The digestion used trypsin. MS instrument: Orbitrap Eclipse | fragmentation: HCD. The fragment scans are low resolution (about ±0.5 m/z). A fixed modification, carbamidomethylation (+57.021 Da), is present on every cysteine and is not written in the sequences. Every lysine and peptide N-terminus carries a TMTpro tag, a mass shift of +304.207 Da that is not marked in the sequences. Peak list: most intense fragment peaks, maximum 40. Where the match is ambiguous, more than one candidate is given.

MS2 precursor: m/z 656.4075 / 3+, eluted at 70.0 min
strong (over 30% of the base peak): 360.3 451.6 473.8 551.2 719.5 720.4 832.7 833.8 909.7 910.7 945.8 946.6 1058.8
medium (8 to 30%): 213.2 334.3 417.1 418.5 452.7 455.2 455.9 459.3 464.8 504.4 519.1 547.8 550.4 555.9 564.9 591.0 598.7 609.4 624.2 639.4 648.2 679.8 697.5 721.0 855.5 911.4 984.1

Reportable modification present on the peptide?
Negative.

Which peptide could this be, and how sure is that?
ATLEILIPDFVK (99%)

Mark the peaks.
y1 (451.6), y2 (550.4), y3 (697.5), y5 (909.7), b4 (719.5), b5 (832.7), b5^2+ (417.1), b6 (945.8), b6^2+ (473.8), b7 (1058.8), b2-18 (459.3), y1 iso1 (452.7), b5 iso1 (833.8), y5 iso1 (910.7)

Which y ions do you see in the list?
y1, y2, y3 and y5.

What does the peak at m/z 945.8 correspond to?
m/z 945.8 is b6: the first 6 residues (ATLEIL), charge 1+.